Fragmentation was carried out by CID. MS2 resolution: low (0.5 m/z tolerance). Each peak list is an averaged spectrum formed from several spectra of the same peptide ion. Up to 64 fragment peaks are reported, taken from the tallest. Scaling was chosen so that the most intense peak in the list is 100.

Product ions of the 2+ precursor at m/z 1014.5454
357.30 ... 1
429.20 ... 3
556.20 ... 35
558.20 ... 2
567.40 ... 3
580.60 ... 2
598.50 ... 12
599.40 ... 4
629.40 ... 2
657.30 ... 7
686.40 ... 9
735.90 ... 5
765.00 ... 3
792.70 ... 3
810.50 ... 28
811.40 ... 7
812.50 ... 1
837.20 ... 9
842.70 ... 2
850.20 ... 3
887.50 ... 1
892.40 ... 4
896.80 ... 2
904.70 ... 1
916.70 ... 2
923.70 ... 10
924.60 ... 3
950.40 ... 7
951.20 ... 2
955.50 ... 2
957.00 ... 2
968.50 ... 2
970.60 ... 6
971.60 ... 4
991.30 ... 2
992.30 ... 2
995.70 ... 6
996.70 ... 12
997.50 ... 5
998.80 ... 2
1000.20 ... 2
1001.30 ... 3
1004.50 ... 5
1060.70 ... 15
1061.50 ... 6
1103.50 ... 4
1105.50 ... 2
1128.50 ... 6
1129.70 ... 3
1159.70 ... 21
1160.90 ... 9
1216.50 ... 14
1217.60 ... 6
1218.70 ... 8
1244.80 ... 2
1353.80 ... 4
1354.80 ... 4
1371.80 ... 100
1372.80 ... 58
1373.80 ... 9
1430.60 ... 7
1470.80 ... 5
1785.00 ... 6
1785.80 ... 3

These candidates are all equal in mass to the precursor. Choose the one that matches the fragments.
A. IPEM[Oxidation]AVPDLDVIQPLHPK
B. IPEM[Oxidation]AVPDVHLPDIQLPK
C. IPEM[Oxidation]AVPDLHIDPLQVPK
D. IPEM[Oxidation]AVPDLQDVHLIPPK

B

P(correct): 0.99
Fragment annotation: 357.30 (y3) | 598.50 (y5) | 599.40 (y5 iso1) | 657.30 (b6) | 686.40 (y12^2) | 735.90 (y13^2) | 810.50 (y7) | 811.40 (y7 iso1) | 923.70 (y8) | 924.60 (y8 iso1) | 950.40 (b9-H2O) | 968.50 (b9) | 1060.70 (y9) | 1061.50 (y9 iso1) | 1105.50 (b10) | 1159.70 (y10) | 1218.70 (b11) | 1353.80 (y12-H2O) | 1371.80 (y12) | 1372.80 (y12 iso1) | 1430.60 (b13) | 1470.80 (y13) | 1785.00 (b16) | 1785.80 (b16 iso1)